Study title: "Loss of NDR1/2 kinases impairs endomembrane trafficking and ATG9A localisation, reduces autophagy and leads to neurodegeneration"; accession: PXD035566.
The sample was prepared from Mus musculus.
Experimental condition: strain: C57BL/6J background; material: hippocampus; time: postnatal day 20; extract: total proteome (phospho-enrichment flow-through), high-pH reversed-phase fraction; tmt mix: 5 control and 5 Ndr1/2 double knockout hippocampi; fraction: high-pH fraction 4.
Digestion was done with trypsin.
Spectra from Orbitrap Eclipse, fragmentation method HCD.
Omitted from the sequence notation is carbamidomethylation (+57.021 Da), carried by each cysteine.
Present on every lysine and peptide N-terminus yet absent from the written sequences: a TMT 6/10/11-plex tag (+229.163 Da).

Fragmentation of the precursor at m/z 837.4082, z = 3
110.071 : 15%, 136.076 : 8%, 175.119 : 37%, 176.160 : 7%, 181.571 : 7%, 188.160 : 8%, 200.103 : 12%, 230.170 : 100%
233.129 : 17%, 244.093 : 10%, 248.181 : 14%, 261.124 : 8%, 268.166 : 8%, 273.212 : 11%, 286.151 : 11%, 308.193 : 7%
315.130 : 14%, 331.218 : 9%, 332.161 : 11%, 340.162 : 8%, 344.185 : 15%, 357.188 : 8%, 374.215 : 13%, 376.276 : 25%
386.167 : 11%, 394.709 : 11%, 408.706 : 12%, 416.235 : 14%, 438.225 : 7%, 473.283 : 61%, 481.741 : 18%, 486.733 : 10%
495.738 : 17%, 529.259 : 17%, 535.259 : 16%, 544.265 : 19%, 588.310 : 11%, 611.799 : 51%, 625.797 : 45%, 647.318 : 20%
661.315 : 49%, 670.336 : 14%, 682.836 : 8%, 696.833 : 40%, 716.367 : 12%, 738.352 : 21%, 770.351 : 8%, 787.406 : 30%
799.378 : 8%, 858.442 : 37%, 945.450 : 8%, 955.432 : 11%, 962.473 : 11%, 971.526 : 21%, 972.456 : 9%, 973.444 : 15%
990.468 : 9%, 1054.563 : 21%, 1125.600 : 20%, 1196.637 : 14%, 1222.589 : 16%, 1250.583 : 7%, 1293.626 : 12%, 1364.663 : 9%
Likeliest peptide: ADRDESSPYAAM(ox)LAAQDVAQR
Posterior probability: 99%
Mods: oxidation on M12 | Theoretical neutral mass: 2509.2070 Da | Error: -1.7 ppm | Taxon: Mus musculus | Observed mass: 2509.203 Da | Order not shown by the fragments: A1-D2, R3-D4, A19-Q20
Fragment assignments:
110.071 : 15% none, 136.076 : 8% imm(Y), 175.119 : 37% y1, 176.160 : 7% none, 181.571 : 7% none, 188.160 : 8% none, 200.103 : 12% internal-AQ, 230.170 : 100% whole tag
233.129 : 17% internal-PY-CO, 244.093 : 10% internal-QD, 248.181 : 14% none, 261.124 : 8% internal-PY, 268.166 : 8% none, 273.212 : 11% a1, 286.151 : 11% y2-NH3, 308.193 : 7% none
315.130 : 14% internal-AQD, 331.218 : 9% none, 332.161 : 11% internal-PYA, 340.162 : 8% none, 344.185 : 15% b4++, 357.188 : 8% y3-NH3, 374.215 : 13% y3, 376.276 : 25% none
386.167 : 11% internal-AAQD, 394.709 : 11% none, 408.706 : 12% b5++, 416.235 : 14% b2, 438.225 : 7% none, 473.283 : 61% y4, 481.741 : 18% none, 486.733 : 10% b7-H2O++
495.738 : 17% b7++, 529.259 : 17% none, 535.259 : 16% b8-H2O++, 544.265 : 19% b8++, 588.310 : 11% y5, 611.799 : 51% none, 625.797 : 45% b9++, 647.318 : 20% none
661.315 : 49% b10++, 670.336 : 14% b4-NH3, 682.836 : 8% none, 696.833 : 40% b11++, 716.367 : 12% y6, 738.352 : 21% none, 770.351 : 8% b12++, 787.406 : 30% y7
799.378 : 8% b5-NH3, 858.442 : 37% y8, 945.450 : 8% none, 955.432 : 11% none, 962.473 : 11% a7, 971.526 : 21% y9, 972.456 : 9% b7-H2O, 973.444 : 15% b7-NH3
990.468 : 9% b7, 1054.563 : 21% y10-CH4SO, 1125.600 : 20% y11-CH4SO, 1196.637 : 14% y12-CH4SO, 1222.589 : 16% a9, 1250.583 : 7% b9, 1293.626 : 12% none, 1364.663 : 9% none